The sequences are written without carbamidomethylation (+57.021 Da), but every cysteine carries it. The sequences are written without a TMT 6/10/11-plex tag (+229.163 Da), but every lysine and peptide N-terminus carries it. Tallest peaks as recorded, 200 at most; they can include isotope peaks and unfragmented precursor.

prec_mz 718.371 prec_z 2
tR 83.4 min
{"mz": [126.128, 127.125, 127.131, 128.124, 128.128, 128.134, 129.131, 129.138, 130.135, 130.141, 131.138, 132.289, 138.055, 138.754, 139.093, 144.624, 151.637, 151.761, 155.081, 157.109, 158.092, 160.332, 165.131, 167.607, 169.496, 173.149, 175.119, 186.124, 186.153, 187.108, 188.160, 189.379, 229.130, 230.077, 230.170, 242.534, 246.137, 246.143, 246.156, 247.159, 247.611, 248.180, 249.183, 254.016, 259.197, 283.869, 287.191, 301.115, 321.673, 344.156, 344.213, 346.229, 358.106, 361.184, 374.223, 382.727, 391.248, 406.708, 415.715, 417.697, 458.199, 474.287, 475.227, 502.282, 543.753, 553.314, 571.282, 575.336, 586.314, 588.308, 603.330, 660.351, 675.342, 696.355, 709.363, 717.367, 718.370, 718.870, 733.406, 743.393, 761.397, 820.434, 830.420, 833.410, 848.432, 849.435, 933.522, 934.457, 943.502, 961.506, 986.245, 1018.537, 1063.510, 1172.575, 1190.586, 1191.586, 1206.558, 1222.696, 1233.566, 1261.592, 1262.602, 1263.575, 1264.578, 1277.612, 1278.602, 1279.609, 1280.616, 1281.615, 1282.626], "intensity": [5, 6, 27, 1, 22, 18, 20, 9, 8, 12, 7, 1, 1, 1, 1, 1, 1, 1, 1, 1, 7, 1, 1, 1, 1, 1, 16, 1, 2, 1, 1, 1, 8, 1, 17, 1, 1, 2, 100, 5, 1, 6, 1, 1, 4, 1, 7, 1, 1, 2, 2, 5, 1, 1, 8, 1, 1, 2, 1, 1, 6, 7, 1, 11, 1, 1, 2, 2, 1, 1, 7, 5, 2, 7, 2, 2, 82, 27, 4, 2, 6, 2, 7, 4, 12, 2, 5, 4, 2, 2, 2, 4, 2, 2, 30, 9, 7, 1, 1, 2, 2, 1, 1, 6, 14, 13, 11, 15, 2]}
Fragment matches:
tag reporter 126.128
tag reporter 127.125
tag reporter 127.131
tag reporter 128.124
tag reporter 128.128
tag reporter 128.134
tag reporter 129.131
tag reporter 129.138
tag reporter 130.135
tag reporter 130.141
tag reporter 131.138
y1-H2O 157.109
y1-NH3 158.092
y1 175.119
y2-NH3 229.130
int(GGD) 230.077
whole tag 230.170
y2 246.156
y2+i 247.159
a1 259.197
b1 287.191
int(GGDA) 301.115
y3-NH3 344.156
a2 346.229
y3 361.184
b2 374.223
y5-NH3 458.199
a3 474.287
y5 475.227
b3 502.282
y6-NH3 571.282
a4 575.336
y6 588.308
b4 603.330
b5 660.351
y7 675.342
p-H2O²⁺ 709.363
p²⁺ 718.370
p²⁺+i 718.870
a6 733.406
b6-H2O 743.393
b6 761.397
a7 820.434
b7-H2O 830.420
y9 833.410
b7 848.432
b7+i 849.435
a8 933.522
y10 934.457
b8-H2O 943.502
b8 961.506
b9 1018.537
b11-H2O 1172.575
b11 1190.586
b11+i 1191.586
Hits:
* GSQTGTSIGGDAR (0.99)
Molecular formula: C54[13C]4H99N18[15N]O23
Intensity explained: 81%
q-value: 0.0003
From protein: Synemin (SYNM, O15061)
Position in protein: 383-395
Species: Homo sapiens
Measured neutral mass: 1434.727 Da

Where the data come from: The sample comes from Homo sapiens. Conditions of this sample: material: lung tissue; clinical group: never-smoker lung adenocarcinoma without EGFR or ALK alteration; extract: tryptic peptides, high-pH reversed-phase fraction, global proteome; fraction: 18. The enzyme used for digestion was trypsin. Fragmentation by HCD; spectra measured on Q Exactive.